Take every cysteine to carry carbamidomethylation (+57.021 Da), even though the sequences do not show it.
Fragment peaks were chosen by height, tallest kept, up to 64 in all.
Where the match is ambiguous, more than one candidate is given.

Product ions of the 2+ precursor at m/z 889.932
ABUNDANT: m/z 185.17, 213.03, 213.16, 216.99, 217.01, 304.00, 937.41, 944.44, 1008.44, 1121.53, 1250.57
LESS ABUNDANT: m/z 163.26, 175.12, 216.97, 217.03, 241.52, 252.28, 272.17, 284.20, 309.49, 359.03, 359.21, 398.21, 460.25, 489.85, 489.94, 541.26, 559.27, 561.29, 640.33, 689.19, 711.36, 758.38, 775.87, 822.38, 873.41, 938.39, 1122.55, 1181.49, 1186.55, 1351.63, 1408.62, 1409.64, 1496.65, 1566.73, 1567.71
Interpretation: VIASGTELADNM[Oxidation]TTSPR
Estimated probability: 99%
Monoisotopic mass: 1777.8516 Da
Explained intensity: 54%
Cleavages seen: 14 of 16
Protein: Cytosolic sulfotransferase 1 (sult1st1, Q6PH37)
Protein's organism: Danio rerio
Precursor neutral mass: 1777.849 Da
Stretches of unproven order: V1-I2, N11-M12
Labelled peaks:
- 1008.44: y9
- 185.17: a2
- 213.16: b2
- 1121.53: y10
- 937.41: y8
- 1250.57: y11
- 944.44: y9-CH4SO
- 272.17: y2
- 359.21: y3
- 561.29: y5
- 284.20: b3
- 873.41: y8-CH4SO
- 822.38: y7
- 758.38: y7-CH4SO
- 460.25: y4
- 1566.73: y15
- 1351.63: y12
- 640.33: b7-H2O
- 175.12: y1
- 1408.62: y13

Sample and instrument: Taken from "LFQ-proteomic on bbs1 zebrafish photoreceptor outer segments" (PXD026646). The analysed material came from Danio rerio. Conditions of this sample: material: photoreceptor outer segments (retina); genotype: bbs1 knockout; time: adult, 5 months; extract: sucrose gradient enriched outer segments. The protease used was trypsin. The spectra come from Q Exactive HF, and fragmentation was by HCD.